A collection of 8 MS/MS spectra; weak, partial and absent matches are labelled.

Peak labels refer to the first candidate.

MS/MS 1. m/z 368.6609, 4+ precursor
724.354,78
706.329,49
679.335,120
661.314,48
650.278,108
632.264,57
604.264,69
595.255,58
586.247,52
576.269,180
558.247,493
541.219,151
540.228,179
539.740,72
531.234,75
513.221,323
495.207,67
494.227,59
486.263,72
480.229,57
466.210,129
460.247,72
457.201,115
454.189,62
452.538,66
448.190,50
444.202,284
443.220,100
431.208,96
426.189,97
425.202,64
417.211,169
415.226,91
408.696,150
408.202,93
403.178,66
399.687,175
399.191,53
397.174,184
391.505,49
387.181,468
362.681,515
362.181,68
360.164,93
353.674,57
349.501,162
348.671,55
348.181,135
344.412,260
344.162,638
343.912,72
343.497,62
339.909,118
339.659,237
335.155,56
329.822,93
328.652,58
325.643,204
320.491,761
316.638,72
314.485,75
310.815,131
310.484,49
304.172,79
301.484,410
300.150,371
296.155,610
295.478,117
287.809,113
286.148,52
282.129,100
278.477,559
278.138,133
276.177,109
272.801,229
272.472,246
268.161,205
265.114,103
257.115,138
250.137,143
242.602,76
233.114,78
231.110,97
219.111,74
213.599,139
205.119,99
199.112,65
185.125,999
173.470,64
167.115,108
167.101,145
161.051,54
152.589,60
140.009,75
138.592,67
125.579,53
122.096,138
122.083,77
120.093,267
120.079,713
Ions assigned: 120.079 is immonium F, 167.115 is y1-H2O, 185.125 is y1, 213.599 is b3-NH3 2+, 257.115 is y5-H3PO4 2+, 268.161 is a2, 276.177 is int. R(+10.01)H-CO, 287.809 is b6 3+, 296.155 is b2, 300.150 is y2, 304.172 is int. R(+10.01)H, 325.643 is y6-H3PO4 2+, 344.162 is precursor-H3PO4 4+, 344.412 is precursor-H3PO4 4+ 13C, 353.674 is b5-H2O 2+, 362.681 is b5 2+, 387.181 is y3, 408.696 is y7-H3PO4 2+, 415.226 is a3, 426.189 is y4-H2O, 431.208 is b6 2+, 443.220 is b3, 444.202 is y4, 466.210 is y8-H3PO4 2+, 494.227 is b8-H3PO4 2+, 513.221 is y5-H3PO4, 539.740 is y9-H3PO4 2+, 541.219 is b4-NH3, 558.247 is b4, 595.255 is b10-H3PO4 2+, 604.264 is y10-H3PO4 2+, 650.278 is y6-H3PO4, 724.354 is b5
Rank 1: R(+10.01)EFDR(+10.01)HS(+79.97)GSDR(+10.01)
Assignment confidence: 0.95
Molecular formula: C36[13C]18H85N10[15N]12O23P

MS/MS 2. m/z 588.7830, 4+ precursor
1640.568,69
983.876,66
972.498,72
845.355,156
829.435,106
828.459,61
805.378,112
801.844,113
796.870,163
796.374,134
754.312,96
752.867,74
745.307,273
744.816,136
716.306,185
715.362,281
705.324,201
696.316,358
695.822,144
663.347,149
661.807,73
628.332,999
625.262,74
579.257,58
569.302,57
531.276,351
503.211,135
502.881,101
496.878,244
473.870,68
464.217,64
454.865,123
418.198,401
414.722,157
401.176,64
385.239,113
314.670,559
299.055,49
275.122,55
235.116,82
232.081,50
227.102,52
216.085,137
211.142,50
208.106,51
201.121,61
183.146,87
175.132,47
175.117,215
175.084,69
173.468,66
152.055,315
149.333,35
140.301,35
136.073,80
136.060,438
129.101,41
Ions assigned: none
Rank 1: no reliable match

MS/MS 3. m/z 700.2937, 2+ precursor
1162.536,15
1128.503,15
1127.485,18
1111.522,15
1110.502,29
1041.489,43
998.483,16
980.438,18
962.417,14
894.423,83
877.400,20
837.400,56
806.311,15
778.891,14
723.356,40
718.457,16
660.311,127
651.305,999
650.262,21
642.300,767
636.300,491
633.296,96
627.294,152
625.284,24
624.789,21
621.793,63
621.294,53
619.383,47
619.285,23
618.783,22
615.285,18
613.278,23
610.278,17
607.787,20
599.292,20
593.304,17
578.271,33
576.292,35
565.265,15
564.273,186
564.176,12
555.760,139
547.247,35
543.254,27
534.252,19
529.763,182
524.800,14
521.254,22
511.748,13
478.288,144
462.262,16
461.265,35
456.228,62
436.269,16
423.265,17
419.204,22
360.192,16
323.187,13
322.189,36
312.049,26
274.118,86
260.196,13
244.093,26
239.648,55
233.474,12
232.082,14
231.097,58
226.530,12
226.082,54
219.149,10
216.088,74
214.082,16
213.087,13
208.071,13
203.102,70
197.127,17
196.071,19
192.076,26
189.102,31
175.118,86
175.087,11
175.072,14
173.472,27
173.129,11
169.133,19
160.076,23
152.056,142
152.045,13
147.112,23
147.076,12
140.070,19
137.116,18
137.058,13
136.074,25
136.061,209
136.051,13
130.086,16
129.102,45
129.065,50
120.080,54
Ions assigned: 120.080 is immonium F, 147.076 is a2, 175.072 is b2, 175.118 is y1, 244.093 is b3-H3PO4, 322.189 is y2, 323.187 is y2 13C, 419.204 is y6-NH3 2+, 456.228 is y7 2+, 461.265 is y3-NH3, 462.262 is y3-NH3 13C, 478.288 is y3, 521.254 is y8-NH3 2+, 529.763 is y8 2+, 564.273 is y9-H3PO4 2+, 576.292 is y4-NH3, 607.787 is y10-H3PO4 2+, 651.305 is precursor-H3PO4 2+, 723.356 is y5-NH3, 837.400 is y6-NH3, 894.423 is y7-NH3, 1041.489 is y8-NH3, 1127.485 is b10-H3PO4, 1128.503 is b10-H3PO4 13C
Rank 1: SSS(+79.97)FGNFDRFR
Assignment confidence: 0.98
Molecular formula: C58H83N18O21P

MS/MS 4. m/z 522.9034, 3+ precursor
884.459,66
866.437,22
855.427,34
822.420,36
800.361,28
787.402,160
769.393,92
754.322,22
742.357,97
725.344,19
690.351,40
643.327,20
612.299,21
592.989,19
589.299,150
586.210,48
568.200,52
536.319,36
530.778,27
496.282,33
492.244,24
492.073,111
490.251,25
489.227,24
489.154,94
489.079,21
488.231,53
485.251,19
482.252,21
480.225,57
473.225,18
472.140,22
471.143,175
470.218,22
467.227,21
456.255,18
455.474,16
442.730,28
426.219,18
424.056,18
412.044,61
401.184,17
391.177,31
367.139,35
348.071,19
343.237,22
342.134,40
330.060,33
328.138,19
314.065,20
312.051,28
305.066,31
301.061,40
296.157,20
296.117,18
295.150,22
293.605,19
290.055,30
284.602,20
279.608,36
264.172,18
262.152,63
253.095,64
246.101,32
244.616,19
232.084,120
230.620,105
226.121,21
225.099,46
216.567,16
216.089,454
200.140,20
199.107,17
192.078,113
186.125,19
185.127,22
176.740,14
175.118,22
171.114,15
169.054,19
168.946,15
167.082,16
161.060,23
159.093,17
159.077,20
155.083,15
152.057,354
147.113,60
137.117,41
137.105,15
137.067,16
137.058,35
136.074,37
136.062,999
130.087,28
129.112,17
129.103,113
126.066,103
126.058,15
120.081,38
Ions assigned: 129.112 is immonium R, 175.118 is y1, 244.616 is b5-H3PO4 2+, 262.152 is y2, 284.602 is b5-H2O 2+, 293.605 is b5 2+, 295.150 is y5 2+, 296.157 is int. PPT, 305.066 is b2, 342.134 is b6 2+, 391.177 is b4-H3PO4, 442.730 is y8 2+, 471.143 is b4-H2O, 472.140 is b4-H2O 13C, 482.252 is y9-H2O 2+, 488.231 is b5-H3PO4, 489.154 is b4, 489.227 is b5-H3PO4 13C, 490.251 is precursor-H3PO4 3+, 492.244 is y4, 530.778 is y10-H2O 2+, 568.200 is b5-H2O, 586.210 is b5, 589.299 is y5, 690.351 is y6, 769.393 is y7-H2O, 787.402 is y7, 866.437 is y8-H2O, 884.459 is y8
Rank 1: HS(+79.97)PSPPPPTPTESR
Assignment confidence: 0.60
Runners-up: HSPS(+79.97)PPPPTPTESR (prob. 0.40)
Positional isomers that this scan does not fully resolve.

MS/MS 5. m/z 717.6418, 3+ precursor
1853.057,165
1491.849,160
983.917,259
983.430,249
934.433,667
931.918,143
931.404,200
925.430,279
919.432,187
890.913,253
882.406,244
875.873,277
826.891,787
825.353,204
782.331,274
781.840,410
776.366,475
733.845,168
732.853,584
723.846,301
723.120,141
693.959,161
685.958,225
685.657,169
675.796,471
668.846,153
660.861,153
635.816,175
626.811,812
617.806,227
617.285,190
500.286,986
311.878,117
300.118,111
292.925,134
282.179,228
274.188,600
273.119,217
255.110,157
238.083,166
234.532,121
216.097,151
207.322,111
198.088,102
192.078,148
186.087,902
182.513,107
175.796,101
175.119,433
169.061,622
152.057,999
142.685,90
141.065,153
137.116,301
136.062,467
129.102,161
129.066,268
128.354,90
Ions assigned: 169.061 is b2-NH3, 175.119 is y1, 186.087 is b2, 198.088 is int. QS-H2O, 216.097 is int. QS, 255.110 is b3-H2O, 273.119 is b3, 274.188 is y2, 300.118 is int. SPD, 500.286 is y4, 626.811 is y11-H3PO4 2+, 675.796 is y11 2+, 732.853 is y13-H3PO4 2+, 776.366 is y14-H3PO4 2+, 781.840 is y13 2+, 782.331 is y13 2+ 13C, 825.353 is y14 2+, 826.891 is y15-H3PO4 2+, 875.873 is y15 2+, 890.913 is y16-H3PO4 2+, 931.404 is y16-NH3 2+, 931.918 is y16-NH3 2+ 13C, 934.433 is y17-H3PO4 2+, 983.430 is y17 2+, 983.917 is y17 2+ 13C
Rank 1: GQSQTSPDHRSDTSS(+79.97)PEVR
Assignment confidence: 0.65
Runners-up: GQSQTSPDHRSDTS(+79.97)SPEVR (prob. 0.20); GQSQTSPDHRS(+79.97)DTSSPEVR (prob. 0.10); GQSQTSPDHRSDT(+79.97)SSPEVR (prob. 0.05)
Positional isomers that this scan does not fully resolve.

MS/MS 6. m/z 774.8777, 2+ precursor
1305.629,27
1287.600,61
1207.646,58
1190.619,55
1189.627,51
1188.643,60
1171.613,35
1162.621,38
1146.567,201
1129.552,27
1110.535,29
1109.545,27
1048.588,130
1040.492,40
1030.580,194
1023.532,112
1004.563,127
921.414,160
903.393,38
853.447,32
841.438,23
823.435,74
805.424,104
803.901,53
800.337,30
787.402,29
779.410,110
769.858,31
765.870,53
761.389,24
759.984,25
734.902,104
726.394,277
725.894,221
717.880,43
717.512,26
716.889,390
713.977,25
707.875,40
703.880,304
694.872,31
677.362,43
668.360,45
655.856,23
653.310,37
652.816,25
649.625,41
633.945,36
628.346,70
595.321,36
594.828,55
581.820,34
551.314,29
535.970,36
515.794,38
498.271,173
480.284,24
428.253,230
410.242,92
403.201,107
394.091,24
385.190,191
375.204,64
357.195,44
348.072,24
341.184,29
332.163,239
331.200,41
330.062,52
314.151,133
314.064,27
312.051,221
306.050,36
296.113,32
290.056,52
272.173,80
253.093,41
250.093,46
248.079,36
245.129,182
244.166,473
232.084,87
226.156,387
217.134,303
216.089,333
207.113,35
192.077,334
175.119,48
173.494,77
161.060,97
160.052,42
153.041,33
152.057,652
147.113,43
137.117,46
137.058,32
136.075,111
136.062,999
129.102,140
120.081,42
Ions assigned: 120.081 is immonium F, 129.102 is y1-H2O, 147.113 is y1, 217.134 is a2, 226.156 is y2-H2O, 244.166 is y2, 245.129 is b2, 314.151 is b3-H2O, 331.200 is y3, 332.163 is b3, 375.204 is a4, 385.190 is b4-H2O, 403.201 is b4, 410.242 is y4-H2O, 428.253 is y4, 628.346 is b6, 652.816 is y12 2+, 653.310 is b12 2+, 677.362 is y13-H3PO4 2+, 725.894 is precursor-H3PO4 2+, 726.394 is y7-H3PO4, 765.870 is precursor-H2O 2+, 823.435 is y8-H3PO4, 853.447 is b8, 903.393 is y8-H2O, 921.414 is y8, 1023.532 is b10-H3PO4, 1048.588 is y10-H3PO4, 1129.552 is y10-NH3, 1146.567 is y10, 1287.600 is b12-H2O
Rank 1: PFSAPKPQTS(+79.97)PSPK
Assignment confidence: 0.80
Runners-up: PFSAPKPQT(+79.97)SPSPK (prob. 0.20)
Positional isomers that this scan does not fully resolve.

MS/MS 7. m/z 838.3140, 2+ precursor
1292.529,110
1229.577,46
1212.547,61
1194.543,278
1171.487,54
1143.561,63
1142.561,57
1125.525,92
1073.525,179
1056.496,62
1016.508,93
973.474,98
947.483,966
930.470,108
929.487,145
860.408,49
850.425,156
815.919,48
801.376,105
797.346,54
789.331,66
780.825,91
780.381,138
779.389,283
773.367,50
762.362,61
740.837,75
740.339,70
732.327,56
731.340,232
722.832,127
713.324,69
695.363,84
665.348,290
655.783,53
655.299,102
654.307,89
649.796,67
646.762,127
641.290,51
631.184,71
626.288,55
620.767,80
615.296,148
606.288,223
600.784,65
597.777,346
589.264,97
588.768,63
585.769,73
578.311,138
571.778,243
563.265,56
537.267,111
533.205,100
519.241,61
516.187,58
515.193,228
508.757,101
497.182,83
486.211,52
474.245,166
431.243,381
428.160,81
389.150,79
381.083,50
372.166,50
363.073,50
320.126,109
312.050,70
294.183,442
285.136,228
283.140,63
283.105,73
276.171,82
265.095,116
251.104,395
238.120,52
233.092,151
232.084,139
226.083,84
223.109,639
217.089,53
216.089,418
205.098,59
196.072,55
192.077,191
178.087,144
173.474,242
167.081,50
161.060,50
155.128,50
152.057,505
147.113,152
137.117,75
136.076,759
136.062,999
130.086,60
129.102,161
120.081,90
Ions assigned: 120.081 is immonium F, 129.102 is y1-H2O, 130.086 is y1-NH3, 136.076 is immonium Y, 147.113 is y1, 223.109 is a2, 233.092 is b2-H2O, 251.104 is b2, 276.171 is y2-H2O, 283.140 is int. PAN, 285.136 is int. FH, 294.183 is y2, 320.126 is b3-H2O, 372.166 is int. SFH, 431.243 is y3, 474.245 is y8 2+, 486.211 is int. NSFH, 508.757 is y9-H3PO4 2+, 519.241 is int. SFHF, 537.267 is y10-H3PO4 2+, 578.311 is y4, 620.767 is y11-H3PO4 2+, 631.184 is b6-H3PO4, 654.307 is int. PANSFH, 665.348 is y5, 762.362 is y6-NH3, 779.389 is y6, 780.381 is y6 13C, 789.331 is precursor-H3PO4 2+, 850.425 is y7, 947.483 is y8, 1016.508 is y9-H3PO4, 1073.525 is y10-H3PO4
Rank 1: YSSS(+79.97)GS(+79.97)PANSFHFK
Assignment confidence: 0.70
Runners-up: YSS(+79.97)SGS(+79.97)PANSFHFK (prob. 0.25)
Positional isomers that this scan does not fully resolve.

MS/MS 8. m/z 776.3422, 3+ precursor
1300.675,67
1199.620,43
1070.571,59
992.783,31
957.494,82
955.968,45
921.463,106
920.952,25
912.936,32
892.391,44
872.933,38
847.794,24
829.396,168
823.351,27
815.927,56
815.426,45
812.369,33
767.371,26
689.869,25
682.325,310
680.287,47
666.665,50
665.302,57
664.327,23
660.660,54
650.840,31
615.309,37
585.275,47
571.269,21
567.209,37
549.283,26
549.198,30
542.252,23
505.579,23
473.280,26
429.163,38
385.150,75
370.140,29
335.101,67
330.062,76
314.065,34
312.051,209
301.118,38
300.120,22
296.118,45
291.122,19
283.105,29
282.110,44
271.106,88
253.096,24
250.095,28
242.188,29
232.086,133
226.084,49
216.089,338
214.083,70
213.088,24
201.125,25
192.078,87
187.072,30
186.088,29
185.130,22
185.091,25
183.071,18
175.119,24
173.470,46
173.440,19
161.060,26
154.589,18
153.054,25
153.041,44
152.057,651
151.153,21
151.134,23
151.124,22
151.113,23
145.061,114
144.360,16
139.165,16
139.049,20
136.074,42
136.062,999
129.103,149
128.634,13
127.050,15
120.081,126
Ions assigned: 120.081 is immonium F, 127.050 is b2-H2O, 145.061 is b2, 214.083 is b3-H2O, 253.096 is y2-H2O, 271.106 is y2, 282.110 is int. PDS-H2O, 300.120 is int. PDS, 301.118 is b4-H2O, 385.150 is y3, 429.163 is int. PDSE, 542.252 is int. PDSEI, 549.283 is int. PSINH, 585.275 is y5, 650.840 is y11 2+, 664.327 is y6-H2O, 665.302 is y6-NH3, 682.325 is y6, 812.369 is y7-NH3, 815.426 is y14 2+, 815.927 is y14 2+ 13C, 823.351 is b15 2+, 829.396 is y7, 872.933 is y15 2+, 912.936 is y16-NH3 2+, 921.463 is y16 2+, 955.968 is y17-H3PO4 2+, 957.494 is y8, 1070.571 is y9, 1199.620 is y10, 1300.675 is y11
Rank 1: SGSSS(+79.97)PDSEITELKFPSINHD
Assignment confidence: 0.80
Runners-up: SGS(+79.97)SSPDSEITELKFPSINHD (prob. 0.10); SGSS(+79.97)SPDSEITELKFPSINHD (prob. 0.05)
Positional isomers that this scan does not fully resolve.

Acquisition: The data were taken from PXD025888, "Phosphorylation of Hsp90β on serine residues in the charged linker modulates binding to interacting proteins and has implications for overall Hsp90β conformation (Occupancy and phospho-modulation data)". Source species: Homo sapiens. Mass spectrometer used: Orbitrap Fusion.